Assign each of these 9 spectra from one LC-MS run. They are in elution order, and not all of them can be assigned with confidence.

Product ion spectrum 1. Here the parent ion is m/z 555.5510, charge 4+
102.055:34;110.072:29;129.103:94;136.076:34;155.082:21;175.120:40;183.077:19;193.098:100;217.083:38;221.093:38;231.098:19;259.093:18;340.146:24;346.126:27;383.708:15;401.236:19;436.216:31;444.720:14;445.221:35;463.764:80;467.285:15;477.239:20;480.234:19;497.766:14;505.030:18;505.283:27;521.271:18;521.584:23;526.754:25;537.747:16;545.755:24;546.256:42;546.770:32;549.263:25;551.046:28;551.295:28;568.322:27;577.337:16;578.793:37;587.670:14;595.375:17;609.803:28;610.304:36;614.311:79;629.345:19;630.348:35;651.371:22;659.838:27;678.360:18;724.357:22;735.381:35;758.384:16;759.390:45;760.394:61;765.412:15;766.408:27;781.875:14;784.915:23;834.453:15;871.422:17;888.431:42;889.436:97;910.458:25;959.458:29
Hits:
1. MAHIVVVNKADDARPEQVAR, near certain
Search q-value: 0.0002
Protein match: GTPase (DVU_0068, Q72FZ5)
Protein positions: 291-310
Annotation:
ion	m/z
y8^2+	463.764
y11^2+	614.311
y1	175.120
y10^2+	578.793
y13^2+	735.381
E immonium	102.055
H immonium	110.072
precursor-NH3^4+	551.295
precursor-H2O^4+	551.046
y18^4+ isotope	505.283
b3	340.146
y14^2+	784.915
b6	651.371
y12^2+	678.360
y18^4+	505.030
y15^2+	834.453

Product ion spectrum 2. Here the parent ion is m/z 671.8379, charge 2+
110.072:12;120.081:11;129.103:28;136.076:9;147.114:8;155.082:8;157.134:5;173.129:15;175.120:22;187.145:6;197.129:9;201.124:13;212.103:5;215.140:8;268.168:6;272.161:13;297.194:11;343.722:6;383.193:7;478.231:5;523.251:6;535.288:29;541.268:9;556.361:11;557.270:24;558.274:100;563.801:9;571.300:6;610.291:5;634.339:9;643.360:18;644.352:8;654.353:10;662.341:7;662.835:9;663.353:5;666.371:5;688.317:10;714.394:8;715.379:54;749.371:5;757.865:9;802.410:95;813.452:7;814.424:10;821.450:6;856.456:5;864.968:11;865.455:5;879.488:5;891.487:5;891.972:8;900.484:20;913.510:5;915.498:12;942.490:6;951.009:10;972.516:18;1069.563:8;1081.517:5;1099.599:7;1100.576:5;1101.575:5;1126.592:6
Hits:
1. DTGPGISPENLSR, near certain
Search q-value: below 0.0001
Protein match: histidine kinase (zraS, Q725P2)
Protein positions: 578-590
Annotation:
ion	m/z
y7	802.410
y6	715.379
y10^2+	535.288
y1	175.120
y9	972.516
y8	915.498
precursor-H2O^2+	662.835
y11^2+	563.801
b6	541.268
y10	1069.563
b6-H2O	523.251
int PGI	268.168
y11	1126.592
int GPG	212.103
b7-H2O	610.291
b11	1081.517

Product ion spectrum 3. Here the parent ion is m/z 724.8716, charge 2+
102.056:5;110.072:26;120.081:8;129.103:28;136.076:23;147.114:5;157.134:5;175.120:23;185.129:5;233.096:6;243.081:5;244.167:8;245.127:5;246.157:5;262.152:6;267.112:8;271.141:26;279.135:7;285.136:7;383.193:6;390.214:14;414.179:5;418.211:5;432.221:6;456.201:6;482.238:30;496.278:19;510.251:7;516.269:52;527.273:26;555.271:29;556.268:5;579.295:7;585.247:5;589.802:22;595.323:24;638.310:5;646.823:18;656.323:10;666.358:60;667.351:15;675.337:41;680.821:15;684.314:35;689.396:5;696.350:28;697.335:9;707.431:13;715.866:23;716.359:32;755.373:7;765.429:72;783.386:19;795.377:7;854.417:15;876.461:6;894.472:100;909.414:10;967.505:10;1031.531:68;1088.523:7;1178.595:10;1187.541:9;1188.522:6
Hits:
1. VGNFHEVALGYSR, near certain
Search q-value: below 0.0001
Protein match: Glutamate synthase, small subunit (gltA, Q728X6)
Protein positions: 25-37
Annotation:
ion	m/z
y8	894.472
y7	765.429
y9	1031.531
y6	666.358
y9^2+	516.269
y12^2+	675.337
b6	684.314
precursor-NH3^2+	716.359
y4	482.238
b5	555.271
a2	129.103
H immonium	110.072
b3	271.141
a5	527.273
y5	595.323
y1	175.120
Y immonium	136.076
precursor-H2O^2+	715.866
y10^2+	589.802
b7	783.386
y11^2+	646.823
b8	854.417
a4	390.214
y10	1178.595
b9	967.505
a6	656.323
int HE	267.112
F immonium	120.081
int FH	285.136
y8-H2O	876.461
b7-H2O^2+	383.193
y2	262.152
int GNFH	456.201
y11-NH3^2+	638.310
int AL	185.129
y2-NH3	245.127
b4	418.211
int FHE	414.179
int AL-CO	157.134
E immonium	102.056

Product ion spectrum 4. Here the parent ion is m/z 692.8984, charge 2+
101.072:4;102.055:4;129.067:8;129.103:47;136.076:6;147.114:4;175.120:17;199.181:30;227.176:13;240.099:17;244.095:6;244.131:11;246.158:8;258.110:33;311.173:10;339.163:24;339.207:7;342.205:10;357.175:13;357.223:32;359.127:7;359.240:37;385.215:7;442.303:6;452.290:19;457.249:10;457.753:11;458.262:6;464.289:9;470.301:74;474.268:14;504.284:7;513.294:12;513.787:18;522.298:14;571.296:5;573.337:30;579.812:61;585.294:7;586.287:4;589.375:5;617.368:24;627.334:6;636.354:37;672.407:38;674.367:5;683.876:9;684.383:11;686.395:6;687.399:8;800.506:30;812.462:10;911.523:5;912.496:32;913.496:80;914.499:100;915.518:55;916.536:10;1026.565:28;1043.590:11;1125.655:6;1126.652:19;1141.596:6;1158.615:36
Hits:
1. LLDQDKVVDIAR, near certain
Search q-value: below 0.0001
Protein match: ATP-dependent protease ATPase subunit HslU (hslU, Q72C17)
Protein positions: 230-241
Annotation:
ion	m/z
y10^2+	579.812
y6	672.407
y11^2+	636.354
y3	359.240
y10	1158.615
y5	573.337
y7	800.506
a2	199.181
y1	175.120
y9^2+	522.298
y4	474.268
b2	227.176
y9-H2O^2+	513.294
y9	1043.590
precursor-NH3^2+	684.383
int DK	244.131
b7	812.462
b3	342.205
y2	246.158
b5	585.294
int DQ	244.095
y10-NH3	1141.596
y10-NH3^2+	571.296
b8	911.523
Q immonium	101.072

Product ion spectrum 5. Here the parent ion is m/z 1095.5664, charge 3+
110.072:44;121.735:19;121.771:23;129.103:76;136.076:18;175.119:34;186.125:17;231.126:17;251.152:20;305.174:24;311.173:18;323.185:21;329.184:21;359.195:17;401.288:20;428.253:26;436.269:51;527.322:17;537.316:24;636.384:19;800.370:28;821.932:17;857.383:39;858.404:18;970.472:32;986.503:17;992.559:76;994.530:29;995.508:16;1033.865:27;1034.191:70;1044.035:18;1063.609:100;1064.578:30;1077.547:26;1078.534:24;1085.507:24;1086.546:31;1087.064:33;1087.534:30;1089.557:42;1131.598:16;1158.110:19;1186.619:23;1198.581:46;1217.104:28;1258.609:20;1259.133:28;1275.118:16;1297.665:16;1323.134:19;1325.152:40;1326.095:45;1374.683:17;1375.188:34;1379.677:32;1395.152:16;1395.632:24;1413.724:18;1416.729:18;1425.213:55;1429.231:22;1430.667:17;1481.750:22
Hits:
1. GKHITVTDGDFVEAGDLLTEGHPELHDILR, very likely
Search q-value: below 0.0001
Protein match: DNA-directed RNA polymerase subunit beta' (rpoC, Q727C6)
Protein positions: 1181-1210
Annotation:
ion	m/z
y8	992.559
y26^2+	1425.213
b4	436.269
H immonium	110.072
precursor-H2O^3+	1089.557
y24^2+	1325.152
y1	175.119
y25^2+ isotope	1375.188
y22^2+	1217.104
b3-H2O	305.174
b5	537.316
b21^2+	1078.534
y27^2+	1481.750
b3	323.185
y3	401.288
b6	636.384
y12	1416.729
b2	186.125
y25^2+	1374.683
y11-H2O	1297.665

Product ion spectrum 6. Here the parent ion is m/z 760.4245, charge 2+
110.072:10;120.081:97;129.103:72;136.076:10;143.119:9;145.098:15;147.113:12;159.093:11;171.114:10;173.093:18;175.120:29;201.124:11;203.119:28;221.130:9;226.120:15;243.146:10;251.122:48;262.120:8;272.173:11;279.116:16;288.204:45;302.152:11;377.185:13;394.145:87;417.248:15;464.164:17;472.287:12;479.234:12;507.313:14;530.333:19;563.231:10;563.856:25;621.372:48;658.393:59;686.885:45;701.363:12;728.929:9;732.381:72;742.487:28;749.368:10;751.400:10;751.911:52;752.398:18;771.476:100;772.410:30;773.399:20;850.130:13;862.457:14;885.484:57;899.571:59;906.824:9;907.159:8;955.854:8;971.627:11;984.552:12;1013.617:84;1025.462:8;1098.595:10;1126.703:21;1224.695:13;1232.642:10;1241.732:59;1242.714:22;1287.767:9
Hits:
1. FMDLNKLQLELR, near certain
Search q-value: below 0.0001
Protein match: Uncharacterized protein (MMP1498, Q6LX54)
Protein positions: 88-99
Annotation:
ion	m/z
y6	771.476
F immonium	120.081
b3	394.145
y8	1013.617
y10	1241.732
y5	658.393
y7	899.571
precursor-NH3^2+	751.911
y10^2+	621.372
a2	251.122
y11^2+	686.885
y2	288.204
y1	175.120
y9^2+	563.856
y9	1126.703
y4	530.333
b2	279.116
y3	417.248
y8^2+	507.313
b7	862.457
y10-NH3	1224.695
int NK	243.146
b10	1232.642
b6	749.368

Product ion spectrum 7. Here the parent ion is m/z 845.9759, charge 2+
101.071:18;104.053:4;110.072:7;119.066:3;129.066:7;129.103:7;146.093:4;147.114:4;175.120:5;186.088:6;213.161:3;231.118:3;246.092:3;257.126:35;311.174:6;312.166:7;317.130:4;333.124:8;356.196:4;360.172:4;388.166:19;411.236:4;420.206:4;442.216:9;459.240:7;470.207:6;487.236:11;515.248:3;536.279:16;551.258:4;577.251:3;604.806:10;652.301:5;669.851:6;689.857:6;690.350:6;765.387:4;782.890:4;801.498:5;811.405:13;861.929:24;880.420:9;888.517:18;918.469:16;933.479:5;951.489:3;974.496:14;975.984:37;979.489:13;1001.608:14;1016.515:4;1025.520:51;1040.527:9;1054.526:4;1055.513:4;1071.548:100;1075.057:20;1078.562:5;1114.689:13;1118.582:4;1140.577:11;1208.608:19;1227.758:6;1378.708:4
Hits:
1. MNSMLLISALGKDAVK, very likely
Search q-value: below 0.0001
Protein match: Uridylate kinase (pyrH, Q6M086)
Protein positions: 76-91
Annotation:
ion	m/z
y9	888.517
y10	1001.608
y11	1114.689
b3	333.124
y1-H2O	129.103
y12	1227.758
y8	801.498
y1	147.114
M immonium	104.053
b2	246.092
b5	577.251
Further peaks fit a co-eluting peptide: AGQMVVDITGGEGIHPPNLMVGGMR/3 at m/z 846.09, with b2 129.066, y1 175.120, b3 257.126, b4 388.166, y4 420.206, b5 487.236, y9 974.496, y10 1071.548, y11 1208.608, y13 1378.708

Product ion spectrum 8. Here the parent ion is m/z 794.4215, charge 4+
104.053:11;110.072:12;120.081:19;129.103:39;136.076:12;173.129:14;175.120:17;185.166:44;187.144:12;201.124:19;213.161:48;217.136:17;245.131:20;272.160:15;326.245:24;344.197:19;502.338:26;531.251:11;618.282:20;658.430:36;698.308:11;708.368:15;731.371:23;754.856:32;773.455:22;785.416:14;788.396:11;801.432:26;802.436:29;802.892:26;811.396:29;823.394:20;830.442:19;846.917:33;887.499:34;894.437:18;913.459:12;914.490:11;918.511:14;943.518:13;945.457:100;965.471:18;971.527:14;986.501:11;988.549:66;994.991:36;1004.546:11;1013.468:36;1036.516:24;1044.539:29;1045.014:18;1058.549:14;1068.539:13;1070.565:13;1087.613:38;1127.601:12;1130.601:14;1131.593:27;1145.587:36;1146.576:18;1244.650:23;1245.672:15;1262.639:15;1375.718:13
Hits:
1. STLGPKGM[+15.9949]DKMLVDDLGDVVVTNDGVTILR, likely
2. STLGPKGMDKM[+15.9949]LVDDLGDVVVTNDGVTILR, long shot
Localization is not certain.
Annotation, taking the likeliest candidate:
ion	m/z
b18^2+	945.457
y9	988.549
y10	1087.613
y6	658.430
b19^2+	994.991
y8	887.499
b15^2+	802.892
y4	502.338
y7	773.455
y1	175.120
int TLG	272.160
y9-NH3	971.527
M immonium	104.053
b8	788.396
Further peaks fit a co-eluting peptide: RVVEGQDMHGNDGIIAMSDIAAADFGTEVR/4 at m/z 794.38, with y6 708.368, y7 823.394, y8 894.437, y9 965.471, y10 1036.516

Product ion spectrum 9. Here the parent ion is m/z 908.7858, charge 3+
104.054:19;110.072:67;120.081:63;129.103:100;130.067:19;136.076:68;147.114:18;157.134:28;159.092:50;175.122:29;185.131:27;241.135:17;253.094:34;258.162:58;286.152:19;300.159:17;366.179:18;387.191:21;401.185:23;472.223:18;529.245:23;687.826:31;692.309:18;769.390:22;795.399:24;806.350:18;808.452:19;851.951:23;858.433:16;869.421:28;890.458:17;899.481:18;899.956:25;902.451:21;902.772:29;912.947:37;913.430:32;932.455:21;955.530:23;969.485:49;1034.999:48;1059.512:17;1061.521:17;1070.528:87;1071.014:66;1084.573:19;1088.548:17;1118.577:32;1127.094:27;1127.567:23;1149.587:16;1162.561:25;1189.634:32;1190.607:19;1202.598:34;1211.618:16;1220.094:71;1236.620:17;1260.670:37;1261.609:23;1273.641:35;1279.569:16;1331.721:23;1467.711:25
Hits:
1. WVDALAMLSGNVGHAGGGVYYGISSSR, near certain
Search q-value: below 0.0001
Protein match: Molybdopterin oxidoreductase domain protein (DVU_1611, Q72BM4)
Protein positions: 304-330
Annotation:
ion	m/z
y22^2+	1070.528
y25^2+	1220.094
Y immonium	136.076
H immonium	110.072
a2	258.162
W immonium	159.092
y20^2+	969.485
y21^2+	1034.999
y19^2+	912.947
y13	1273.641
y12	1202.598
y1	175.122
precursor-H2O^3+	902.772
int AL-CO	157.134
y18^2+	869.421
int AL	185.131
y24^2+	1162.561
y15	1467.711
b3	401.185
y11-H2O	1127.567
y7	769.390
y8	932.455
M immonium	104.054
b2	286.152
b4	472.223
y10	1088.548
y22-H2O^2+	1061.521
int DAL	300.159
Further peaks fit a co-eluting peptide: HDIYYNTVDGTLAAAYFYKDLAAK/3 at m/z 908.46, with y1 147.114, b2 253.094, b3 366.179, b4 529.245, b5 692.309, b6 806.350, y8 955.530, y10 1189.634, y11 1260.670, b11 1279.569

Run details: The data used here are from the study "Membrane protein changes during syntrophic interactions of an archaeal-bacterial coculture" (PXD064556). Species listed for the study: Nitratidesulfovibrio vulgaris str. Hildenborough and Methanococcus maripaludis S2. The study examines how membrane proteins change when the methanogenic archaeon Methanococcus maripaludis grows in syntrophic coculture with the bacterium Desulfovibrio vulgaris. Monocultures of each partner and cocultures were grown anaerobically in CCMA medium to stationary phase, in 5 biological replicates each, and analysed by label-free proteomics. Sample conditions: material: whole cells; medium: CCMA medium, anaerobic, 37 °C; time: stationary phase. The digestion used trypsin. The fragmentation method was HCD, and the measurements were made on Orbitrap Exploris 480.